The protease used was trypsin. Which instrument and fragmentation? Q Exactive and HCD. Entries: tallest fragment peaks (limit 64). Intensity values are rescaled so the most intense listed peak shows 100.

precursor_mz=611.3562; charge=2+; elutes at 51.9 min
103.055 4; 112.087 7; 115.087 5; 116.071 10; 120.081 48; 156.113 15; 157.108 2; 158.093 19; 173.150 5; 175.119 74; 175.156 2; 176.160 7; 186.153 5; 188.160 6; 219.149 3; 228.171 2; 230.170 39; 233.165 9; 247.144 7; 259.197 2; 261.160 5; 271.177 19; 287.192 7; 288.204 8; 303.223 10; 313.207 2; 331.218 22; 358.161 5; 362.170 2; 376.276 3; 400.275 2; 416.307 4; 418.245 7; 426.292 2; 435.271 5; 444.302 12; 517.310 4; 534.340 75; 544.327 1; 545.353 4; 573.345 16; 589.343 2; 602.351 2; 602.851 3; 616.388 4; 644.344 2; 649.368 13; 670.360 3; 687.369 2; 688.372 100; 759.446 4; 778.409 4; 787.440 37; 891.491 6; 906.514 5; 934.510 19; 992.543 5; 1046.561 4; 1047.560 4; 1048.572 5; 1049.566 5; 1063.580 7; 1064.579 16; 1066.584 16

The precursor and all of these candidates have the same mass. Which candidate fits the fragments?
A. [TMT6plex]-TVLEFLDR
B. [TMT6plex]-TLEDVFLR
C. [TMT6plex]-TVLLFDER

Candidate B.

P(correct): 0.99
Labelled peaks:
688.37,b4
534.34,y4
175.12,y1
120.08,imm. F
230.17,tag ion
787.44,b5
331.22,b1
158.09,y1-NH3
271.18,y2-NH3
934.51,b6
573.35,b3
649.37,y5
444.30,b2
303.22,a1
233.17,internal-FL-CO
288.20,y2
418.25,y3-NH3
112.09,imm. R-NH3
247.14,internal-VF
891.49,y7
906.51,a6
358.16,internal-LED
261.16,internal-FL
435.27,y3
545.35,a3
759.45,a5
778.41,y6
517.31,y4-NH3
416.31,a2
670.36,b4-H2O
219.15,internal-VF-CO
602.85,prec-H2O++ 13C
157.11,y1-H2O
426.29,b2-H2O
362.17,internal-DVF
602.35,prec-H2O++